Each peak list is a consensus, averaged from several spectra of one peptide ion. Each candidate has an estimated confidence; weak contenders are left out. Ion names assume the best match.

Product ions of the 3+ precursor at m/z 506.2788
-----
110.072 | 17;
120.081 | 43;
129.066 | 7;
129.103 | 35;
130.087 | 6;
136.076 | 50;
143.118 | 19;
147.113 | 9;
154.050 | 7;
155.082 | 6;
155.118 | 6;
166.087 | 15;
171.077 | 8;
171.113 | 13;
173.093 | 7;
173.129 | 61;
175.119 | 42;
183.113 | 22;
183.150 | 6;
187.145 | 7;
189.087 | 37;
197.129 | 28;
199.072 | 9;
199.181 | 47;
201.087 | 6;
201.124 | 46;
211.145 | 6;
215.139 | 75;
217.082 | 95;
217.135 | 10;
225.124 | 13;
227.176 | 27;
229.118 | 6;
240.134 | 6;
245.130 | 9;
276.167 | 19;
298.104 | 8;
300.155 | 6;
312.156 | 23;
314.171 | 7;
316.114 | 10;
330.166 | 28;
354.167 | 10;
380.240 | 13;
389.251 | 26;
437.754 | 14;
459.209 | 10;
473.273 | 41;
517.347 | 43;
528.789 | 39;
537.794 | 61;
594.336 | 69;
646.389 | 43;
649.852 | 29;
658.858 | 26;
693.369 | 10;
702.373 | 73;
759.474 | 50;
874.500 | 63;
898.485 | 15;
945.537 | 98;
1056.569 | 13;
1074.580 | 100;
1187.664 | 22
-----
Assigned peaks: 175.119 y1 +R, 276.167 y2 +T, 389.251 y3 +L, 517.347 y4 +K, 646.389 y5 +E, 759.474 y6 +L, 380.240 y6(2+), 874.500 y7 +D, 437.754 y7(2+), 945.537 y8 +A, 473.273 y8(2+), 1074.580 y9 +E, 537.794 y9(2+), 1187.664 y10 +I, 594.336 y10(2+), 658.858 y11(2+) +E, 702.373 y12(2+) +S, 201.124 b2 +IS, 330.166 b3 +E, 1056.569 y9-H2O, 528.789 y9-H2O(2+), 649.852 y11-H2O(2+), 693.369 y12-H2O(2+), 183.113 b2-H2O, 312.156 b3-H2O, 173.129 a2, 173.093 int. EA-CO, 187.145 int. LT-CO, 189.087 int. SE-CO, 197.129 int. LT-H2O, 199.072 int. SE-H2O, 201.087 int. EA, 215.139 int. LT, 217.082 int. SE, 229.118 int. DL, 298.104 int. EAD-H2O, 300.155 int. ADL, 314.171 int. IEA, 316.114 int. EAD, 459.209 int. SEIE
Sequence: ISEIEADLEKLTR
Probability: 0.99
Intensity explained: 78%; Backbone bonds with an ion: 12 of 12; From protein: UPF0325 protein YaeH (yaeH, P62768); Residues: 115-127

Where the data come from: The sample is from Escherichia coli. Fragmented using HCD.